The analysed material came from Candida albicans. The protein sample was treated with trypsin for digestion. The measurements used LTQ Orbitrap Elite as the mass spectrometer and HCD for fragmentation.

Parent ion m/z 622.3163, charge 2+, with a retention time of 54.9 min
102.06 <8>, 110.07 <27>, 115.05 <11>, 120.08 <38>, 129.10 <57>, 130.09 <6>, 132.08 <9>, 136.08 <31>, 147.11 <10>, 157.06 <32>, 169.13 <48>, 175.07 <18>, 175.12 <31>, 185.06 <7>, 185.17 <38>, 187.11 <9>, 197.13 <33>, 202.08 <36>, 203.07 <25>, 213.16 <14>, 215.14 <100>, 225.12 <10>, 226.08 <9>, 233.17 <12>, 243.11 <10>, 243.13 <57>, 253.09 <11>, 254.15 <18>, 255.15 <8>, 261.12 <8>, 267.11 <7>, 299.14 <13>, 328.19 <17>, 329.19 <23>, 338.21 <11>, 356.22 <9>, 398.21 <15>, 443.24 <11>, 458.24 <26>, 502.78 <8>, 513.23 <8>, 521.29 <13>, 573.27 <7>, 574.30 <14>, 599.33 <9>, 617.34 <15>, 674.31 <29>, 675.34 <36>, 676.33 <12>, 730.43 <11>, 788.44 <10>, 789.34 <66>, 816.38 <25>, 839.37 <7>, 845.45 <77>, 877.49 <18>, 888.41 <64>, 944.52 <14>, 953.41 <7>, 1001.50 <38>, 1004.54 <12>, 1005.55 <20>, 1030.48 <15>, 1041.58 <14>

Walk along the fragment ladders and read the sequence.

Precursor neutral mass is 1242.618 Da (m/z 622.3163, charge state 2+).

For the y series, read from the C-terminus and start from water plus a proton (19.018):
y1 175.12: +156.10 = R
y3 329.19: +154.07 = perhaps G + P (order unknown)
y4 458.24: +129.05 = E
y5 573.27: +115.03 = D
y6 674.31: +101.04 = T
y7 789.34: +115.03 = D
y8 888.41: +99.07 = V
y9 1001.50: +113.09 = L/I
From the last y ion to the whole peptide (MH+): 242.13 = perhaps E + L/I, or K + N (order unknown)

Take a proton (1.007) as the start and read the b series from the N-terminus:
b2 243.13: +242.12 = perhaps E + L/I, or K + N (order unknown)
b3 356.22: +113.09 = L/I

So far the sequence reads [242.12 Da]LVDTDE[154.07 Da]R, with masses in place of the unread parts. L is written for L/I.

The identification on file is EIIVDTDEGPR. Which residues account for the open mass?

The gap of 242.12 is EI, calculated 242.127.
The gap of 154.07 is GP, calculated 154.074.
The whole peptide comes to 1242.609 Da, against 1242.618 measured.

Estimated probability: 99%
Peak labels: 175.12 (y1+); 329.19 (y3+); 458.24 (y4+); 573.27 (y5+); 674.31 (y6+); 789.34 (y7+); 888.41 (y8+); 1001.50 (y9+); 243.13 (b2+); 356.22 (b3+); 255.15 (y2-NH3+); 225.12 (b2-H2O+); 338.21 (b3-H2O+); 102.06 (a1+); 215.14 (a2+)
Probable second peptide in the scan: VLDVGC[+57.0215]GVGGPGR, 2+, precursor 621.82. Ions: 213.16 (b2+); 328.19 (b3+); 443.24 (y5+); 599.33 (y7+); 816.38 (y9+); 1030.48 (y11+)